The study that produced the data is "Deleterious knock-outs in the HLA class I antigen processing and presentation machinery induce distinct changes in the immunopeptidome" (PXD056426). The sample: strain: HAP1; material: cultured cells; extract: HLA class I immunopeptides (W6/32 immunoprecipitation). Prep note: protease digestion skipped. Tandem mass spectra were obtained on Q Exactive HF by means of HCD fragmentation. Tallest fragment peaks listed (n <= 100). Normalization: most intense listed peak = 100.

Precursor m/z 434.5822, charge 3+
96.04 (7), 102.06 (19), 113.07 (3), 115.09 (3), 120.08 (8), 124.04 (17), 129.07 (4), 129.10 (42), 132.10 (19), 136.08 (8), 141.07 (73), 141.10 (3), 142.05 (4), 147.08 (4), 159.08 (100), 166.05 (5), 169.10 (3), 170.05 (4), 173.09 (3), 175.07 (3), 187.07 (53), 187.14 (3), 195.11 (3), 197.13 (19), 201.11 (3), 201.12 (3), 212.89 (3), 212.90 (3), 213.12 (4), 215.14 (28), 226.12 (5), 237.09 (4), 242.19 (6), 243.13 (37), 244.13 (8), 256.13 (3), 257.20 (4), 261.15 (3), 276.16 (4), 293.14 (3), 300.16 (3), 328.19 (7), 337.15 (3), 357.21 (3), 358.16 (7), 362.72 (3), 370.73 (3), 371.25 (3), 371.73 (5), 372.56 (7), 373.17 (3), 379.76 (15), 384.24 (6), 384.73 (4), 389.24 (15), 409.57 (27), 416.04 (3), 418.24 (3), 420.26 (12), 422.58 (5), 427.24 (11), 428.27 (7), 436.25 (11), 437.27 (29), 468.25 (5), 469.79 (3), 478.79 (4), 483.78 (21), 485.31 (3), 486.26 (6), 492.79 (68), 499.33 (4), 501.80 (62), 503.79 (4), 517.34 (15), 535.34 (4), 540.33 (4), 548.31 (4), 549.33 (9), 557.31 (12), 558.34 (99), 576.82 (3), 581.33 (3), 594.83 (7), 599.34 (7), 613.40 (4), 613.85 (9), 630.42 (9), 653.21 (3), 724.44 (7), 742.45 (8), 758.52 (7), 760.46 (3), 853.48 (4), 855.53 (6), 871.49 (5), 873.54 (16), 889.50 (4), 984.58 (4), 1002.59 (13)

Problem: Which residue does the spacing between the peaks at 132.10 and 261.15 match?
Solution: The interval measures 129.05 and matches glutamate (E), residue mass 129.04.

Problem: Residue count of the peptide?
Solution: A total of 11 residues.

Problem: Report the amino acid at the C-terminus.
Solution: Leucine or isoleucine, symbol L/I.

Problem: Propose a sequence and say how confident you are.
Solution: GEIEDKLKKEL
Match probability: 99%
Alternatives: none

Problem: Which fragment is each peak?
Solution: {"y1": 132.10, "y2": 261.15, "y3": 389.24, "y4": 517.34, "y5": 630.42, "y6": 758.52, "y6++": 379.76, "y7": 873.54, "y7++": 437.27, "y8": 1002.59, "y8++": 501.80, "y9++": 558.34, "y9+++": 372.56, "b2": 187.07, "b3": 300.16, "y2-H2O": 243.13, "y4-H2O": 499.33, "y6-NH3++": 371.25, "y7-H2O": 855.53, "y7-H2O++": 428.27, "y8-H2O": 984.58, "y8-H2O++": 492.79, "y9-H2O++": 549.33, "y10-H2O++": 613.85, "b10-H2O++": 576.82, "a2": 159.08, "internal KL": 242.19, "internal DK": 244.13, "internal KK": 257.20, "internal DKL": 357.21, "internal IED": 358.16, "internal EDK": 373.17, "internal DKLK": 485.31, "internal IEDK": 486.26, "immonium E": 102.06}